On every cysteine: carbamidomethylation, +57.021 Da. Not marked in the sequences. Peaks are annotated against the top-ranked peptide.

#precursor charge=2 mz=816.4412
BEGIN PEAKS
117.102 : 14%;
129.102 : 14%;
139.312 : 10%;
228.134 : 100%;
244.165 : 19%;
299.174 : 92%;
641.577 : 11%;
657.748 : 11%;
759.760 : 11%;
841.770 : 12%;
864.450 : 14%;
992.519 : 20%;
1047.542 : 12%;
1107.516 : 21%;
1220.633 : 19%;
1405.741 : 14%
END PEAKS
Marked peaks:
y(1)-18 129.102
b(2) 228.134
y(2) 244.165
b(3) 299.174
y(7) 864.450
y(8) 992.519
y(10) 1220.633
Candidate: VQALLDQYNSQKPK (0.90)
Mods: none; Molecular formula: C72H118N20O23; Calculated mass: 1630.8679 Da; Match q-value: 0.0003; Protein's organism: Rattus norvegicus; Neutral mass: 1630.868 Da; Order taken from the database: V1-Q2, L5-D6, Y8-K12, P13-K14

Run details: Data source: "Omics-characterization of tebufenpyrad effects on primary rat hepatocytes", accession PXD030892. The material is from Rattus norvegicus. Sample details: treatment: vehicle (DMSO); dose: 0 µM (1% DMSO); time: 24 h. Protease for the digest: trypsin. The instrument in this experiment was Q Exactive.